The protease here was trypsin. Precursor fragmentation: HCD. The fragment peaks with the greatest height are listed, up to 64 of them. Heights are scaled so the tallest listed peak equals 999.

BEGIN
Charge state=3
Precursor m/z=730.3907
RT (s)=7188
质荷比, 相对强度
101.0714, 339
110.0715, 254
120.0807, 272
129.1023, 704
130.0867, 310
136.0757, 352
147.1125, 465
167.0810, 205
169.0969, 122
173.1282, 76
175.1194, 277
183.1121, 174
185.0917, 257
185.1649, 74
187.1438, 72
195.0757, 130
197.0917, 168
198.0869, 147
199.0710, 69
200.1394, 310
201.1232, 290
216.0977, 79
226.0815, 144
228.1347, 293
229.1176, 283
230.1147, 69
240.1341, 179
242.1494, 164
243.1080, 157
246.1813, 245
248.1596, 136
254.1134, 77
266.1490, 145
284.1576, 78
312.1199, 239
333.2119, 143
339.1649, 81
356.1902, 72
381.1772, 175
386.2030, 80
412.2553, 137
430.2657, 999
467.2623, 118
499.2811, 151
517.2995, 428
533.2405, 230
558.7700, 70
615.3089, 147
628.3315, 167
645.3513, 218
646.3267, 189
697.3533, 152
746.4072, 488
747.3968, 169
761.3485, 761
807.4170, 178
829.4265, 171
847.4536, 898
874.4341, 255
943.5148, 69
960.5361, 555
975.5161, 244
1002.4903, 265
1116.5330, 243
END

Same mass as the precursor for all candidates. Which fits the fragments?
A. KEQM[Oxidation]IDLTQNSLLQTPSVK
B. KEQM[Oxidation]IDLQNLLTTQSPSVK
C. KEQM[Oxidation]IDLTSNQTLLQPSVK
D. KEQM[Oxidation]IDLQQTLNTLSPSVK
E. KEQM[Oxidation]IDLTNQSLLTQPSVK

Chosen: B (KEQM[Oxidation]IDLQNLLTTQSPSVK).

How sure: high
Annotation: 430.2657 (y4), 847.4536 (y8), 761.3485 (b6), 129.1023 (y1-H2O), 960.5361 (y9), 746.4072 (y7), 147.1125 (y1), 517.2995 (y5), 101.0714 (Imm-Q), 200.1394 (int NL-CO), 130.0867 (y1-NH3), 228.1347 (int NL), 201.1232 (int ID-CO), 229.1176 (int ID), 1002.4903 (b8), 185.0917 (b3-NH3(2+)), 874.4341 (b7), 246.1813 (y2), 1116.5330 (b9), 533.2405 (b4), 645.3513 (y6), 646.3267 (b5), 240.1341 (b2-H2O), 381.1772 (b6(2+)), 628.3315 (y6-NH3), 242.1494 (int LQ), 243.1080 (int QN), 697.3533 (b6-CH4SO), 499.2811 (y5-H2O), 615.3089 (b10(2+)), 198.0869 (int QS-H2O), 266.1490 (int PSV-H2O), 333.2119 (y3), 412.2553 (y4-H2O), 386.2030 (b3), 216.0977 (int QS), 284.1576 (int PSV), 356.1902 (int LQN), 558.7700 (b9(2+)), 943.5148 (y9-NH3), 230.1147 (int TQ)